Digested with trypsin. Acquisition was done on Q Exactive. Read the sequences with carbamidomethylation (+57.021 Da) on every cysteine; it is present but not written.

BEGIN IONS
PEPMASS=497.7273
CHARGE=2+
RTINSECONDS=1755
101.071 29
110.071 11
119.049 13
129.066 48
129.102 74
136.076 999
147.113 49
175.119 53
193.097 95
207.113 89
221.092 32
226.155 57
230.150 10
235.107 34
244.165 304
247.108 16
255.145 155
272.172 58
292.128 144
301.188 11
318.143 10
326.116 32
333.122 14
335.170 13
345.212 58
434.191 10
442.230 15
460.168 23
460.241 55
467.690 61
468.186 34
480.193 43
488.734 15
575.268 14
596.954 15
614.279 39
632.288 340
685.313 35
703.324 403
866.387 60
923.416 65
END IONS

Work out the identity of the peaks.
y1 147.113
y2 244.165
y3 345.212
y4 460.241
y5 575.268
y6 632.288
y7 703.324
y8 866.387
y9 923.416
b2 129.066
b3 292.128
y1-H2O 129.102
y2-H2O 226.155
y4-H2O 442.230
y6-H2O 614.279
y7-H2O 685.313
a2 101.071
internal-GY-CO 193.097
internal-YA-CO 207.113
internal-GY 221.092
internal-YA 235.107
imm. Y 136.076

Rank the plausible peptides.
AGYAGDDTPK
Probability: 0.99

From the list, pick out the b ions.
b2 and b3.